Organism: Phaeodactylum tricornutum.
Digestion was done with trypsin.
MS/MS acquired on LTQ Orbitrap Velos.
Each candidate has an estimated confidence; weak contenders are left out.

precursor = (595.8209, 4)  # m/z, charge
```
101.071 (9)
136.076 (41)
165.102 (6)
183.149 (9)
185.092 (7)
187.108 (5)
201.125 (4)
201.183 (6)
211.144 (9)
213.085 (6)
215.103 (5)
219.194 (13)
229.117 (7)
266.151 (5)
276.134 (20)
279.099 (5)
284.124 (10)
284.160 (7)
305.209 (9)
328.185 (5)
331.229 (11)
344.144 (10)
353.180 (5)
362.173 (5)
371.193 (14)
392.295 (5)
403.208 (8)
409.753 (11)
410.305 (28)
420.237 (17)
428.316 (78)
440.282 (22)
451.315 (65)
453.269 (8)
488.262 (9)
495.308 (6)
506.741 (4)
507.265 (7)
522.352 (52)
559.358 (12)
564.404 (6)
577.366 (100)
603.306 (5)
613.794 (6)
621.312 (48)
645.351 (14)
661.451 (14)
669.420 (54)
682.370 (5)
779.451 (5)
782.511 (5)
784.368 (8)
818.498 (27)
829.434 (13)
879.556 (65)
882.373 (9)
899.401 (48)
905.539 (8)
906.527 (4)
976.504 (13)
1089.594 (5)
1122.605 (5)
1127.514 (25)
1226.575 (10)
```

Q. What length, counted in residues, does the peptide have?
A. Residues: 15.

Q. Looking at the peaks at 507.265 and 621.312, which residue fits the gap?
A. The residue matching the gap of 114.047 is asparagine (N), residue mass 114.043.

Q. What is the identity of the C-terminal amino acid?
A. That is lysine (K).

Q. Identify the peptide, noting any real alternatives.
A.
  (itraq8)-DSNYDIDVFQPLFAK(itraq8), probability 0.99

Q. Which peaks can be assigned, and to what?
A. imm Q (101.07) | imm Y (136.08) | int. PL-CO (183.15) | int. DV-CO (187.11) | int. PL (211.14) | int. DV (215.10) | int. DI (229.12) | int. FQ (276.13) | intact tag (305.21) | int. IDV (328.19) | int. DID (344.14) | b(1) (420.24) | y(5)^2 (440.28) | y(1) (451.32) | b(2) (507.27) | y(2) (522.35) | b(3)-H2O (603.31) | b(3) (621.31) | y(3) (669.42) | y(4) (782.51) | b(4) (784.37) | y(5) (879.56) | b(5)-NH3 (882.37) | b(5) (899.40) | b(7) (1127.51) | b(8) (1226.58)

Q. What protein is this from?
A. Alanine--tRNA ligase (PHATRDRAFT_15186, B7G7J0), residues 258 to 272.